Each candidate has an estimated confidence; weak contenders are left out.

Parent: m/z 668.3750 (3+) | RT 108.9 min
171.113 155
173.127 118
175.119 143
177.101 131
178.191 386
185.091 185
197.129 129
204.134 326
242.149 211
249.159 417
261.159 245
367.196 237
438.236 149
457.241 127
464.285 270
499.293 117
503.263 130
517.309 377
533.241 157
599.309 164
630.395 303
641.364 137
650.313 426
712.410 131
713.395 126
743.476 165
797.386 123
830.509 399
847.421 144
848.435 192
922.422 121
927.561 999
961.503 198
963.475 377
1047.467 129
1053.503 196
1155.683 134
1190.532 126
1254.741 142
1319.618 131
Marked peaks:
m/z 175.12: y1+ +R
m/z 517.31: y4+ +QTI
m/z 630.40: y5+ +I
m/z 743.48: y6+ +L
m/z 830.51: y7+ +S
m/z 927.56: y8+ +P
m/z 464.29: y8++
m/z 1155.68: y10+ +DI
m/z 1254.74: y11+ +V
m/z 963.48: b8+
m/z 499.29: y4-H2O+
m/z 249.16: a2+
m/z 185.09: internal PS
m/z 242.15: internal IQ
Suggested sequence: IYQDTKVDIPSLIQTIR
Reliability: confident
PTMs: none | Elemental formula: C90H151N23O28 | Error: -3.4 ppm | Explained intensity: 48% | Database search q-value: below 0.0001 | Protein's organism: Homo sapiens | Precursor neutral mass: 2002.103 Da | Stretches of unproven order: I1-K6, Q14-I16

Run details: Species: Homo sapiens. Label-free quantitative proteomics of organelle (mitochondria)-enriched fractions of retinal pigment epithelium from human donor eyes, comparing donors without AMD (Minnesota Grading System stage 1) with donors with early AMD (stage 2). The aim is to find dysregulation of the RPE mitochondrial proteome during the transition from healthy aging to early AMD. Sample conditions: material: retinal pigment epithelium, organelle-enriched fraction; clinical group: no AMD (Minnesota Grading System stage 1). Peptides were generated by digestion with trypsin. For these measurements the instrument was Orbitrap Fusion Lumos.